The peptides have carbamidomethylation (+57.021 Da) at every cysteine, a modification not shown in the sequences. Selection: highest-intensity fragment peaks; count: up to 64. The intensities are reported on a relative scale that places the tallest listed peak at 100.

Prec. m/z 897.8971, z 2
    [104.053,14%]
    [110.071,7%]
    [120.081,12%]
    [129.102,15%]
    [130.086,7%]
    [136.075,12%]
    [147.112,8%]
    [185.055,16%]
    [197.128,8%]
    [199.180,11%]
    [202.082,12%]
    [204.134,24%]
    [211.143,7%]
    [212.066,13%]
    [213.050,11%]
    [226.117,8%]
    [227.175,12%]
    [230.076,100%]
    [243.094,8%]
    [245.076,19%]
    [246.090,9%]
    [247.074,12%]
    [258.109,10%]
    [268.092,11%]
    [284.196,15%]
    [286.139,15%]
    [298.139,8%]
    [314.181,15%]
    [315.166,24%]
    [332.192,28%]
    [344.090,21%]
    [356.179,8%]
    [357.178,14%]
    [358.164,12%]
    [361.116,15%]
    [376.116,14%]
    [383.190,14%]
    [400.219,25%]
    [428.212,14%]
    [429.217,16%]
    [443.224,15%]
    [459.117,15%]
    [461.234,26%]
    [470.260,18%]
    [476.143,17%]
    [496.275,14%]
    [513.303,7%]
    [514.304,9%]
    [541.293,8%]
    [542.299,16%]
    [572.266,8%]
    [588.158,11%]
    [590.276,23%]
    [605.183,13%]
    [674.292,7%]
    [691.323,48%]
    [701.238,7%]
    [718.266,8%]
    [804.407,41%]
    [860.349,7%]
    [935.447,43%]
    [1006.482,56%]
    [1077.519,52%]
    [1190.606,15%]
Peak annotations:
* 147.11 = y(1)
* 204.13 = y(2)
* 332.19 = y(3)
* 461.23 = y(4)
* 590.28 = y(5)
* 691.32 = y(6)
* 804.41 = y(7)
* 935.45 = y(8)
* 1006.48 = y(9)
* 1077.52 = y(10)
* 1190.61 = y(11)
* 230.08 = b(2)
* 361.12 = b(3)
* 476.14 = b(4)
* 605.18 = b(5)
* 718.27 = b(6)
* 860.35 = b(8)
* 129.10 = y(1)-H2O
* 130.09 = y(1)-NH3
* 314.18 = y(3)-H2O
* 315.17 = y(3)-NH3
* 443.22 = y(4)-H2O
* 572.27 = y(5)-H2O
* 674.29 = y(6)-NH3
* 212.07 = b(2)-H2O
* 213.05 = b(2)-NH3
* 344.09 = b(3)-NH3
* 459.12 = b(4)-NH3
* 588.16 = b(5)-NH3
* 701.24 = b(6)-NH3
* 202.08 = a(2)
* 245.08 = internal-DE
* 246.09 = internal-NM
* 247.07 = internal-MD
* 258.11 = internal-EQ
* 376.12 = internal-MDE
* 104.05 = imm M
Proposed sequence: DNMDELAAMLTEEQGK, firm
Modifications: none
Calculated monoisotopic mass: 1793.7812 Da
Error: -0.8 ppm
Intensity explained: 71%
Backbone bonds with an ion: 14 of 15
Observed mass: 1793.780 Da

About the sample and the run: The protease used was trypsin. The mass spectrometer was Q Exactive. Fragment peaks have been charge-reduced to 1+ wherever their charge could be determined.